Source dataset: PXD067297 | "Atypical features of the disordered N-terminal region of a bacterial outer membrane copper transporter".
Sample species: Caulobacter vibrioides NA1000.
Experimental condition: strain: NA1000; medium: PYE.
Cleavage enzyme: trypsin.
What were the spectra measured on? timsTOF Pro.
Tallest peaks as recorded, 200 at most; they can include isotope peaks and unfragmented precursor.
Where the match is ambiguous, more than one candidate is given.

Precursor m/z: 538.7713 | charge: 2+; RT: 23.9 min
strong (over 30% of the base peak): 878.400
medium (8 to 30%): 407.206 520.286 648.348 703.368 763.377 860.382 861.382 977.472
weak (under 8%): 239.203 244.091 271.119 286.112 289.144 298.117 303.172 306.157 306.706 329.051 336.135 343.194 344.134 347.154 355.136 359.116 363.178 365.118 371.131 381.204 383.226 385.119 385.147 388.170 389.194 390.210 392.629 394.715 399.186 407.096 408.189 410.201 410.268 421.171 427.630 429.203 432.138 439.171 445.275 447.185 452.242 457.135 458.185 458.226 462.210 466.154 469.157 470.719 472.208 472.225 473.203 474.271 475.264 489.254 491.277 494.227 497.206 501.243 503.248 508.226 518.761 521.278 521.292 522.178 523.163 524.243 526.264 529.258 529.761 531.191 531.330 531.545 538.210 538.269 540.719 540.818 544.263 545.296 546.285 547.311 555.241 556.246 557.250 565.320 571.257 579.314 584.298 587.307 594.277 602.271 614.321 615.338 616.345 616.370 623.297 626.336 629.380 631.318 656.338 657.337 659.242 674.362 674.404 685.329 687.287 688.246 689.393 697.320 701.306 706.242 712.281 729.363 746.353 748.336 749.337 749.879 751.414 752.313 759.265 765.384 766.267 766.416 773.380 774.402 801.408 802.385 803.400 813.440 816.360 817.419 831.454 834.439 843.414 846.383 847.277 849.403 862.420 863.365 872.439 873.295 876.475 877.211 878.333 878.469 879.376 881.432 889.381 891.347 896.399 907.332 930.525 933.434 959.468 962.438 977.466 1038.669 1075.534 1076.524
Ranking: {"VVDDQLTMR": 0.99}
Calculated monoisotopic mass: 1075.5332 Da
Bond coverage: 7 of 8
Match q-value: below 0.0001
Protein match: Chemotaxis receiver domain protein cheYII (CCNA_00446, A0A0H3C4P3)
Protein's organism: Caulobacter vibrioides
Precursor neutral mass: 1075.528 Da
Ion assignments: 244.091 int. DQ; 306.157 y2; 343.194 int. QLT; 359.116 int. DDQ; 389.194 y3-H2O; 407.206 y3; 429.203 b4; 458.185 int. VDDQ; 458.226 int. DQLT; 520.286 y4; 521.292 y4 M+1; 529.258 a5; 529.761 p-H2O++; 557.250 b5; 631.318 y5-NH3; 648.348 y5; 746.353 y6-NH3; 763.377 y6; 860.382 y7-H2O; 861.382 y7-H2O M+1; 878.400 y7; 959.468 y8-H2O; 977.472 y8